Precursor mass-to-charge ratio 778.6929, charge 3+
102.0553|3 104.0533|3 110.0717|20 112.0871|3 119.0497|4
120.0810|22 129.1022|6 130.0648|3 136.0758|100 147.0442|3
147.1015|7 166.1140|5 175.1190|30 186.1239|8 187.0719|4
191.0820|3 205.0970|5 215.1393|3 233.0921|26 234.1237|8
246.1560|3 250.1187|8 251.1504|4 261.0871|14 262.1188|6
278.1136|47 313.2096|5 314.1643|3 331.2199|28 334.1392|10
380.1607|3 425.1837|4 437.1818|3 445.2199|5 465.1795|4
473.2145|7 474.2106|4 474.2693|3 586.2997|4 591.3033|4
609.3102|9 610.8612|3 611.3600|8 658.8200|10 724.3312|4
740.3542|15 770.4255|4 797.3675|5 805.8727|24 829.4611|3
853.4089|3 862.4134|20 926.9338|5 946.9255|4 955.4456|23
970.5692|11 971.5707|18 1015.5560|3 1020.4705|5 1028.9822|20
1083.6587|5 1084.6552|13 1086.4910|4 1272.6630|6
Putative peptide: YNFGEIMYGGHIVEDYDRR (secure, 99%)
Theoretical neutral mass: 2333.0535 Da; Precursor error: +1.4 ppm; Matched intensity: 72%; Bond coverage: 11 of 18; Measured neutral mass: 2333.057 Da; Order taken from the database: Y1-N2, G9-E14, Y16-D17
Ions assigned:
mz,ion
102.0553,imm(E)
104.0533,imm(M)
110.0717,imm(H)
112.0871,imm(R-17)
120.0810,imm(F)
136.0758,imm(Y)
166.1140,y2^2
175.1190,y1
187.0719,internal GE
205.0970,internal FG
234.1237,internal NF-28
250.1187,a2
251.1504,internal HI
261.0871,b2-17
262.1188,internal NF
278.1136,b2
313.2096,y2-18
331.2199,y2
334.1392,internal FGE
425.1837,b3
465.1795,b4-17
591.3033,y4-18
609.3102,y4
658.8200,y11^2
724.3312,b6
740.3542,y12^2
805.8727,b14^2
853.4089,y14-18^2
862.4134,y14^2
926.9338,y15^2
946.9255,y16-17^2
955.4456,y16^2
1020.4705,y17-17^2
1028.9822,y17^2

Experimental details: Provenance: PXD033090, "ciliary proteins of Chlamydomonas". The sample was prepared from Chlamydomonas reinhardtii. Digested with trypsin. Measured on Q Exactive HF (HCD).